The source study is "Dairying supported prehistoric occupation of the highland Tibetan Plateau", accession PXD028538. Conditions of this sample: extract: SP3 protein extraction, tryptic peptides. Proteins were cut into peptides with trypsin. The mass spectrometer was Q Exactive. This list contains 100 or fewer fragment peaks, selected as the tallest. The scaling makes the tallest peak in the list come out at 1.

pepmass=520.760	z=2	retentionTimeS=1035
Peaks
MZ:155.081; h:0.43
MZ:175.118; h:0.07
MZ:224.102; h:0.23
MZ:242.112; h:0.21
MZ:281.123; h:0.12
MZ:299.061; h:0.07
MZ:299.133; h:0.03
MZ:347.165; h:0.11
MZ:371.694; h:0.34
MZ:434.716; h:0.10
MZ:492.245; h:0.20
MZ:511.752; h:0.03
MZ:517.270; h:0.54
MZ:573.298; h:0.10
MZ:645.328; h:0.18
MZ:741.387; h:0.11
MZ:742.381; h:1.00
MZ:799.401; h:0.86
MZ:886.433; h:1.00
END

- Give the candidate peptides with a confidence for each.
  GPSGPQGIRGD
Reliability: 0.99
Could also be: none

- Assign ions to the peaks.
  b(2)+ = 155.081, b(3)-H2O+ = 224.102, b(3)+ = 242.112, b(4)-H2O+ = 281.123, b(4)+ = 299.133, y(3)+ = 347.165, y(7)++ = 371.694, y(9)-H2O++ = 434.716, y(10)++ = 492.245, precursor-H2O++ = 511.752, y(5)+ = 517.270, y(6)+ = 645.328, y(7)+ = 742.381, y(8)+ = 799.401, y(9)+ = 886.433

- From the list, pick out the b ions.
  b2, b3 and b4.

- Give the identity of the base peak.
  The ion y(9)+ gives the peak at m/z 886.433; it corresponds to the last 9 residues (SGPQGIRGD), charge 1+.